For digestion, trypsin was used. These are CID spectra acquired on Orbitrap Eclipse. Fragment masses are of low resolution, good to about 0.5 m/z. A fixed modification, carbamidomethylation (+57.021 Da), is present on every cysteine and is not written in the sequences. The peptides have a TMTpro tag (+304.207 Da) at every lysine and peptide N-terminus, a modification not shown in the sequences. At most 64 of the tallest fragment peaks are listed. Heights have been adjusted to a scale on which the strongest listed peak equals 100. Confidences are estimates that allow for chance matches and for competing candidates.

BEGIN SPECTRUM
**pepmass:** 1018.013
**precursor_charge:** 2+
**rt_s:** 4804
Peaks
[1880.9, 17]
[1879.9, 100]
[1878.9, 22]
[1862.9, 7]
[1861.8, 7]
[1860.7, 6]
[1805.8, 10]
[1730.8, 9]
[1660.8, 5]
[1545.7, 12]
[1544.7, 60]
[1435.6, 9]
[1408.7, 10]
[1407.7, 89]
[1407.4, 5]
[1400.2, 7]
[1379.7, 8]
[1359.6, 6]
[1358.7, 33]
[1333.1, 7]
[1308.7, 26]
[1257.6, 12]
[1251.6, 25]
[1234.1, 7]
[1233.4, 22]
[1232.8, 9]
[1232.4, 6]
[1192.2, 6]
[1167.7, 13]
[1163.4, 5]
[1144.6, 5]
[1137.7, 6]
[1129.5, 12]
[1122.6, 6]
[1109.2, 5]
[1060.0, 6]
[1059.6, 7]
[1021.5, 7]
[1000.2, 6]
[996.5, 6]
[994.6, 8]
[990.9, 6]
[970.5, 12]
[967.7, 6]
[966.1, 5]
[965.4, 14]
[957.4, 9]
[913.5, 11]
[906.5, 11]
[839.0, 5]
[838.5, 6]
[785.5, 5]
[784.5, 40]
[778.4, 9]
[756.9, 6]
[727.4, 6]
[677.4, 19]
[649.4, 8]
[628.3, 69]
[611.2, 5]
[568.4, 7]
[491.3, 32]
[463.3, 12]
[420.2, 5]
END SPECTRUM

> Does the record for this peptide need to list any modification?
Negative.

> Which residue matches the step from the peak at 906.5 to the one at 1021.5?
The spacing comes out at 115.0. That corresponds to aspartate (D), residue mass 115.0.

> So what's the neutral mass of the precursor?
The value is 2034.011 Da, the product of (m/z − 1.00728) and 2.

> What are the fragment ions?
- a1+, 463.3
- b1+, 491.3
- y6-NH3+, 611.2
- y6+, 628.3
- a2+, 649.4
- b2+, 677.4
- y7+, 727.4
- b3+, 778.4
- y8+, 784.5
- y8+ isotope, 785.5
- b4+, 906.5
- y9+, 913.5
- y10-H2O+, 996.5
- b5+, 1021.5
- b6+, 1122.6
- y11+, 1129.5
- b7+, 1251.6
- y12+, 1257.6
- b8+, 1308.7
- y13+, 1358.7
- y13+ isotope, 1359.6
- a9+, 1379.7
- b9+, 1407.7
- b9+ isotope, 1408.7
- y14+, 1544.7
- y14+ isotope, 1545.7
- b12+, 1660.8

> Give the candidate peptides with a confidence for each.
WWTQDTEGVPGVAER
Confidence: very high

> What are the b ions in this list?
b1, b2, b3, b4, b5, b6, b7, b8, b9 and b12.

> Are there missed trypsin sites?
The peptide contains none.